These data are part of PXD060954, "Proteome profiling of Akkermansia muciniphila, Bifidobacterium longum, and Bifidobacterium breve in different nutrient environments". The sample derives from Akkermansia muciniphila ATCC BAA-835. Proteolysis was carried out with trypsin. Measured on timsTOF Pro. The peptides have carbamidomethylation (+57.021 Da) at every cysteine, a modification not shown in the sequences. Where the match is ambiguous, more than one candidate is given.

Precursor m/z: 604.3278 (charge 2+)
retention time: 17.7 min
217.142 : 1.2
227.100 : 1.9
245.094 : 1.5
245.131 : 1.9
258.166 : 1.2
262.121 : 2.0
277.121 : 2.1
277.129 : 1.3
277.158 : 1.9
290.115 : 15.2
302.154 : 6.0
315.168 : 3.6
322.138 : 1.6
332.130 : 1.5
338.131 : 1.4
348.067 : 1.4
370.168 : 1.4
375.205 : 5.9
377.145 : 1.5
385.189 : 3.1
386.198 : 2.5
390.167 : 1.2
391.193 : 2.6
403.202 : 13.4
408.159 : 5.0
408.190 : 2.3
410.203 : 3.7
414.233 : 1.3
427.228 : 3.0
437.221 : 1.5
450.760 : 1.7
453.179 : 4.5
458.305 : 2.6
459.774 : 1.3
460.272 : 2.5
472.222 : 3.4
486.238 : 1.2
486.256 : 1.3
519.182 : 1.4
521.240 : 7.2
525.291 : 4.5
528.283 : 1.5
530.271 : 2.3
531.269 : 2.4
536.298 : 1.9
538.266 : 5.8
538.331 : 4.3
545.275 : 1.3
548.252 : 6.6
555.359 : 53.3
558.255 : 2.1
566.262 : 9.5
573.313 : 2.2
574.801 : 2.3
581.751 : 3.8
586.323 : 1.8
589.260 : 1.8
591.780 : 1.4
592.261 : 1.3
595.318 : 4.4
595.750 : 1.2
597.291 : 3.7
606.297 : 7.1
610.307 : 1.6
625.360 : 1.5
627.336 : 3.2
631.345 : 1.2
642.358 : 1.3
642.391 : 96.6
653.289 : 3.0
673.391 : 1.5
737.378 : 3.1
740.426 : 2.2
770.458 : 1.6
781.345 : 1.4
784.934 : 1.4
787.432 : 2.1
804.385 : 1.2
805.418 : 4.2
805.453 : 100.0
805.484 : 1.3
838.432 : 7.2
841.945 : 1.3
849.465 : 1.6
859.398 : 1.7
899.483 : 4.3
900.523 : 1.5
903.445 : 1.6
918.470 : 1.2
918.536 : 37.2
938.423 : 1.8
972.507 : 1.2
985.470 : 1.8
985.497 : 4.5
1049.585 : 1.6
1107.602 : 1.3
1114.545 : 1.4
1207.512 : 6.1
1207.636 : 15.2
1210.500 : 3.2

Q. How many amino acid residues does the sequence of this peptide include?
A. Peptide length = 11 residues.

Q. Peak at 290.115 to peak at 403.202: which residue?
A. Subtraction gives 113.087, which matches the residue mass of leucine or isoleucine (L/I) (113.084).

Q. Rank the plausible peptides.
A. TGMLYSPAIVR [secure, 99%]

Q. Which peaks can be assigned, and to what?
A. 245.131 is internal-ML | 262.121 is a3 | 290.115 is b3 | 302.154 is internal-GML | 375.205 is a4 | 385.189 is b4-H2O | 403.202 is b4 | 458.305 is y4 | 459.774 is y8 2+ | 525.291 is y9 2+ | 538.266 is a5 | 538.331 is y5-NH3 | 548.252 is b5-H2O | 555.359 is y5 | 566.262 is b5 | 595.318 is precursor-H2O 2+ | 625.360 is y6-NH3 | 642.391 is y6 | 653.289 is b6 | 787.432 is y7-H2O | 805.453 is y7 | 900.523 is y8-H2O | 918.536 is y8 | 1049.585 is y9